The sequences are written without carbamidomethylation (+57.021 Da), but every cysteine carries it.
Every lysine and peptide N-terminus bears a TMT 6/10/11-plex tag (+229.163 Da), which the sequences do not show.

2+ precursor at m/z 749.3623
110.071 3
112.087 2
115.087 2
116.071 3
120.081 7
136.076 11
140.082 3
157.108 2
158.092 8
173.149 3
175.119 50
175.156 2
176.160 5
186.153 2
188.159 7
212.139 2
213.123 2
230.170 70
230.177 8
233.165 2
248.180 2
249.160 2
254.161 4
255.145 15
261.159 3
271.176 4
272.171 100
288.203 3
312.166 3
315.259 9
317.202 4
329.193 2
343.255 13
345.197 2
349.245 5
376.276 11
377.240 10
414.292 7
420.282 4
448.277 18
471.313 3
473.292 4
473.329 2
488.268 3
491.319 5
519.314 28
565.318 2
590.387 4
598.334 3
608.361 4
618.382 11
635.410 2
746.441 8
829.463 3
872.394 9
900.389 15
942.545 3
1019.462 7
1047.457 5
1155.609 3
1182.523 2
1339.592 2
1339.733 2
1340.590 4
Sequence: SGNEN[Ammonia-loss]GEFYLR
Confidence in the match: 70%
Neutral mass: 1496.710 Da
Matched peaks: {"imm(R-NH3)": 112.087, "imm(F)": 120.081, "imm(Y)": 136.076, "y1-H2O": 157.108, "y1-NH3": 158.092, "y1": 175.119, "intact tag": 230.170, "y2-NH3": 271.176, "y2": 288.203, "b1": 317.202, "b3": 488.268, "y4": 598.334, "a7": 872.394, "b7": 900.389, "a8": 1019.462, "b8": 1047.457}

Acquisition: The sample was prepared from Sus scrofa domesticus. Recorded for this sample: material: lung tissue; tmt mix: control and hydrogen sulfide inhalation lung samples; fraction: fraction 4. The protease used was trypsin. MS2 spectra: HCD, acquired on Orbitrap Fusion Lumos.